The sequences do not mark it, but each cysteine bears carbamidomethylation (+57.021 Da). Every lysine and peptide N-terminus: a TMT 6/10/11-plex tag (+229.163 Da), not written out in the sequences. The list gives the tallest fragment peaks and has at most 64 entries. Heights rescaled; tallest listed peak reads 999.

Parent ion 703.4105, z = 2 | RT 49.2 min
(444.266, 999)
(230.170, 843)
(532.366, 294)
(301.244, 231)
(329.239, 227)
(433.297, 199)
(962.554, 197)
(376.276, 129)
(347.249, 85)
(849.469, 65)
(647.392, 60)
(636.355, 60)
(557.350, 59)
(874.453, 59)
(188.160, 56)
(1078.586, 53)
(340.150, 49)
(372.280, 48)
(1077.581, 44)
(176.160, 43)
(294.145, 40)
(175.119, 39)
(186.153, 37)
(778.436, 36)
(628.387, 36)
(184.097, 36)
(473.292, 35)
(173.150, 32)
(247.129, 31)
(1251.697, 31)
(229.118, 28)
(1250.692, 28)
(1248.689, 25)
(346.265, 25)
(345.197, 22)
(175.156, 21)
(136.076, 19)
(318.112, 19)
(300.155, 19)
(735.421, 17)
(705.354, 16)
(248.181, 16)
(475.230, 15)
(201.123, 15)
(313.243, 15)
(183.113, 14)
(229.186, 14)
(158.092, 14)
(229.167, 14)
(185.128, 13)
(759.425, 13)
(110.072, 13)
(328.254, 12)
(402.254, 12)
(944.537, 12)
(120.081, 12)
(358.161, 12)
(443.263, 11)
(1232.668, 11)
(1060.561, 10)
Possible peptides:
1. VN[Deamidated]LAMDVGK	confident, 99%
PTMs: deamidation on N2 | Mass error: +0.9 ppm | Explained intensity: 79% | Backbone bonds with an ion: 8 of 8 | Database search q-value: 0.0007 | Observed mass: 1404.806 Da | Residues the ladder does not order: none
Fragment annotation: 185.128: internal-LA, 201.123: internal-N[Deamidated]L-CO, 229.118: internal-N[Deamidated]L, 230.170: tag ion, 300.155: internal-N[Deamidated]LA, 301.244: a(1), 318.112: internal-AMD, 329.239: b(1), 376.276: y(1), 433.297: y(2), 444.266: b(2), 532.366: y(3), 557.350: b(3), 628.387: b(4), 647.392: y(4), 759.425: b(5), 778.436: y(5), 849.469: y(6), 874.453: b(6), 944.537: y(7)-H2O, 962.554: y(7), 1060.561: y(8)-NH3, 1077.581: y(8), 1078.586: y(8) M+1

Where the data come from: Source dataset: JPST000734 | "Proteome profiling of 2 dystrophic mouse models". Sample species: Mus musculus. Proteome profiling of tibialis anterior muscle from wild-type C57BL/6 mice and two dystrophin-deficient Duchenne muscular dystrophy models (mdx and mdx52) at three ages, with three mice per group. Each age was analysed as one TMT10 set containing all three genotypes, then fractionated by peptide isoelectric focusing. The peptides come from proteins digested with trypsin. Run on Q Exactive, fragmented with HCD.